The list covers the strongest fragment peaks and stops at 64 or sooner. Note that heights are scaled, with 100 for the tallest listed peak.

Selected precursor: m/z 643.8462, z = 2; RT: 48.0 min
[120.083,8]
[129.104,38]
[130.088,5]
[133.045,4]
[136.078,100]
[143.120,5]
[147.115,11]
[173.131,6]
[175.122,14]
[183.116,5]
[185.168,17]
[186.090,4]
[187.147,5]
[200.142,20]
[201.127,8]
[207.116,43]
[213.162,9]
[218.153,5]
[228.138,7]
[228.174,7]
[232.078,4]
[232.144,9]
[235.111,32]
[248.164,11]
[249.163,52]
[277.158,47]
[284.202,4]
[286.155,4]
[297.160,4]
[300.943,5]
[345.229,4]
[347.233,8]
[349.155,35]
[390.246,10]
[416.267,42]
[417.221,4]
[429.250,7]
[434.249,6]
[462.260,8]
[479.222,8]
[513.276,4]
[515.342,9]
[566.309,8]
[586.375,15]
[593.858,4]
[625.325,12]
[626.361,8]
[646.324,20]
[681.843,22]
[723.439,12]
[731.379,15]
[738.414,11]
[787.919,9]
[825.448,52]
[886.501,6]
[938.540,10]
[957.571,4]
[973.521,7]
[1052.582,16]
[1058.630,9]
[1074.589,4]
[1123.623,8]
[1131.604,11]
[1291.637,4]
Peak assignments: y1-H2O = 129.104, y1-NH3 = 130.088, imm. Y = 136.078, y1 = 147.115, a2 = 207.116, b2 = 235.111, y2 = 248.164, y3 = 347.233, b3 = 349.155, y4 = 462.260, internal SLYD = 479.222, y5 = 625.325, y6 = 738.414, y7 = 825.448, y8 = 938.540, y9 = 1052.582, y10 = 1123.623
Match: YANISLYDVTK (prob. 99%)
Chemical formula: C59H91N13O19
Calculated monoisotopic mass: 1285.6554 Da
Mass error: +17.4 ppm
Bond coverage: 10 of 10
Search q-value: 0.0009
Observed mass: 1285.678 Da

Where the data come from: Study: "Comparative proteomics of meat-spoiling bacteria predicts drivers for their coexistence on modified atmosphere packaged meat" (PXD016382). The peptides come from proteins digested with trypsin. Spectra from Q Exactive HF-X, fragmentation method HCD.